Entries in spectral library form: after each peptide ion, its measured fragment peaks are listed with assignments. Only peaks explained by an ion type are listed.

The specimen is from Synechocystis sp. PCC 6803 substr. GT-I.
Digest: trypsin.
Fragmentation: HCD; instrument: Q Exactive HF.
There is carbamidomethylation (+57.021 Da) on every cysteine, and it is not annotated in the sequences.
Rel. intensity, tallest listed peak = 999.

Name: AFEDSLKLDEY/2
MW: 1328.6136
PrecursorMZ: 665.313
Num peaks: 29
102.055 94 imm(E)
120.081 715 imm(F)
136.076 217 imm(Y)
173.129 43 int(SL-CO)
182.081 294 y(1)
191.118 999 a(2)
201.123 50 int(SL)
217.082 49 int(ED-CO)
219.113 415 b(2)
229.118 37 int(LD)
242.187 47 int(LK)
245.077 84 int(ED)
249.123 59 int(FE-CO)
277.119 68 int(FE)
293.113 136 y(2)-H2O
314.098 46 int(EDS-H2O)
332.109 46 int(EDS)
348.156 44 b(3)
357.213 32 int(KLD)
392.146 44 int(FED)
486.256 54 int(KLDE)
667.330 143 y(5)
780.415 49 y(6)
867.446 96 y(7)
982.473 138 y(8)
1019.504 73 b(9)
1093.507 63 y(9)-H2O
1111.516 140 y(9)
1148.546 40 b(10)
Conf.: 99%

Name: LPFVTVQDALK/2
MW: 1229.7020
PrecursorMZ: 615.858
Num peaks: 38
86.097 510 imm(L/I)
120.081 385 imm(F)
129.102 138 y(1)-H2O
130.086 117 y(1)-NH3
147.113 257 y(1)
183.149 688 a(2)
201.124 48 int(VT)
211.144 556 b(2)
217.134 590 int(PF-CO)
219.149 182 int(FV-CO)
244.093 29 int(QD)
245.129 729 int(PF)
247.144 69 int(FV)
260.197 95 y(2)
315.130 39 int(QDA)
331.234 167 y(3)
340.202 24 b(3)-H2O
344.197 296 int(PFV)
348.192 40 int(FVT)
358.213 259 b(3)
429.286 109 a(4)
444.210 29 int(TVQD)
445.244 64 int(PFVT)
446.261 115 y(4)
457.281 94 b(4)
540.318 23 b(5)-H2O
544.314 29 int(PFVTV)
550.312 48 y(10)-H2O 2+
556.310 29 y(5)-H2O
557.291 37 y(5)-NH3
559.317 734 y(10) 2+
574.320 201 y(5)
673.388 253 y(6)
774.436 999 y(7)
873.505 854 y(8)
900.482 41 b(8)
1020.574 778 y(9)
1117.625 145 y(10)
Conf.: 99%

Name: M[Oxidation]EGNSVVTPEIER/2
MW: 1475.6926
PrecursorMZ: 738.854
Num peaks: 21
175.119 194 y(1)
201.124 64 int(VT)
243.133 45 int(EI)
249.091 241 a(2)
259.075 146 b(2)-H2O
277.085 405 b(2)
334.107 109 b(3)
417.246 97 y(3)
448.151 105 b(4)
517.172 104 b(5)-H2O
535.181 137 b(5)
616.240 102 b(6)-H2O
643.341 668 y(5)
730.348 41 parent-NH3 2+
744.388 704 y(6)
843.457 999 y(7)
942.525 385 y(8)
1029.560 405 y(9)
1143.603 195 y(10)
1183.595 50 y(11)-NH3
1200.625 401 y(11)
Conf.: 99%

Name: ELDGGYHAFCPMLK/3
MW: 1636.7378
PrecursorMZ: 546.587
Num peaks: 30
120.081 198 imm(F)
129.102 258 y(1)-H2O
130.086 243 y(1)-NH3
133.043 123 imm(C(cam))
136.076 281 imm(Y)
147.113 439 y(1)
209.104 64 int(HA)
215.139 851 a(2)
225.124 555 b(2)-H2O
229.100 95 int(PM)
230.077 83 int(DGG)
242.187 60 y(2)-H2O
243.134 93 b(2)
260.197 321 y(2)
301.130 80 int(YH)
340.152 105 b(3)-H2O
342.185 60 int(PML)
391.238 72 y(3)
415.174 82 int(GGYH)
488.290 500 y(4)
502.247 462 y(8) 2+
583.780 95 y(9) 2+
612.292 100 y(10) 2+
640.800 745 y(11) 2+
648.321 154 y(5)
689.309 251 y(12)-H2O 2+
698.313 999 y(12) 2+
795.390 368 y(6)
866.426 616 y(7)
1003.491 200 y(8)
Conf.: 99%

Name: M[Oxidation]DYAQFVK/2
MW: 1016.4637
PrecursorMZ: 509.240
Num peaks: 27
72.082 785 imm(V)
84.045 218 imm(Q-NH3)
84.081 264 imm(K-NH3)
101.072 246 imm(Q)
120.081 298 imm(F)
129.102 385 y(1)-H2O
130.086 449 y(1)-NH3
136.076 884 imm(Y)
147.113 999 y(1)
199.072 261 b(2)-CH4SO
246.181 293 y(2)
263.070 485 b(2)
347.172 195 int(AQF)
362.135 142 b(3)-CH4SO
363.167 149 int(YAQ)
393.250 381 y(3)
426.134 250 b(3)
477.240 574 parent-CH4SO 2+
500.727 110 parent-NH3 2+
503.298 104 y(4)-H2O
504.283 154 y(4)-NH3
521.309 176 y(4)
561.230 139 b(5)-CH4SO
592.346 715 y(5)
708.299 139 b(6)-CH4SO
755.410 426 y(6)
870.435 154 y(7)
Conf.: 99%